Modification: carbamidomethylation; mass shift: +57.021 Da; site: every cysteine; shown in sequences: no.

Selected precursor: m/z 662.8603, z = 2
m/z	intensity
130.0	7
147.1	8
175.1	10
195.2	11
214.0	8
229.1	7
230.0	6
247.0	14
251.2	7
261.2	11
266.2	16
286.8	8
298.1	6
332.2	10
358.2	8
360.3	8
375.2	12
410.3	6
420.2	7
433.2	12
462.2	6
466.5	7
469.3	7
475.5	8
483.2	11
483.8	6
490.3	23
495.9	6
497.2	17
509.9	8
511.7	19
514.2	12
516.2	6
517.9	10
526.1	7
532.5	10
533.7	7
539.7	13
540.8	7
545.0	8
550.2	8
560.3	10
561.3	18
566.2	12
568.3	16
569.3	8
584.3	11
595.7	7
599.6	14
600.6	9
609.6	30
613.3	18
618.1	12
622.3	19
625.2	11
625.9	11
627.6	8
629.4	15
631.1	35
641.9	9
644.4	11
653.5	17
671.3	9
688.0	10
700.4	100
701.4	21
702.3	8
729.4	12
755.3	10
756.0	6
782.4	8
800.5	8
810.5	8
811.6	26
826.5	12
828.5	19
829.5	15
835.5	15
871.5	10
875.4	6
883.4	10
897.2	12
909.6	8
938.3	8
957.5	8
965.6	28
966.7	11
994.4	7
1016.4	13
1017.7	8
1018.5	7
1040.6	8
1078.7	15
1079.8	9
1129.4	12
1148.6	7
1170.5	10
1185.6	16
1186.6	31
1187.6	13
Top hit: VM[Oxidation]IHQPLGTAGGK
Confidence: 0.90
Close rivals: none close
Formula: C57H97N17O17S | Calculated monoisotopic mass: 1323.6969 Da | Explained intensity: 30% | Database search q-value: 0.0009 | Precursor neutral mass: 1323.706 Da
Fragment matches: y1 147.1; b2-H2O 229.1; b2 247.0; y3 261.2; y4 or a3 332.2; b3 360.3; y5 433.2; a4 469.3; y10++ 483.2; y6 490.3; y12++ 613.3; b5 625.2; y8 700.4; y8 13C 701.4; y9-H2O 810.5; y9 828.5; b7 835.5; b8-NH3 875.4; y10 965.6; y10 13C 966.7; y11 1078.7; y11 13C 1079.8

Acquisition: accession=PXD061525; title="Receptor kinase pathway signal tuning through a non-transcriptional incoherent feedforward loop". Source species: Arabidopsis thaliana. The study asks how CLE45 peptide signalling through the receptor kinase BAM3 regulates its downstream effector MAKR5 in Arabidopsis vascular development. MAKR5-GFP was immunoprecipitated from wild-type or bam3-2 backgrounds after mock or CLE45 treatment in three experiments (roots, seedlings, VISUAL-assay cotyledons). Interactors and MAKR5 phosphorylation were analysed by LC-MS/MS. Experimental condition: treatment: CLE45 peptide; material: roots; dose: 20 nM; time: 3 h treatment; extract: anti-GFP immunoprecipitate, gel lane 15-250 kDa. Proteolytic enzyme: trypsin. Acquired on Orbitrap Fusion. Fragment tolerance: 0.5 m/z.